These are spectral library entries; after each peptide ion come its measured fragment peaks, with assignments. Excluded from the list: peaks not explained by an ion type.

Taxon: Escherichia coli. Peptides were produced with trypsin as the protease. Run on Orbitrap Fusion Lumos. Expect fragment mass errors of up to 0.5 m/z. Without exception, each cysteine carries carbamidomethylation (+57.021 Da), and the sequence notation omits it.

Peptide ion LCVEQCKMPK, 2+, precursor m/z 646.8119
129.09 100 y1-H2O
147.16 52 y1
226.13 30 y2-H2O
244.16 95 y2
246.00 33 a2
274.08 65 b2
357.15 25 y3-H2O
373.15 21 b3
375.19 16 y3
510.20 14 y8²⁺
791.37 14 y6
920.29 36 y7
P(correct): 99%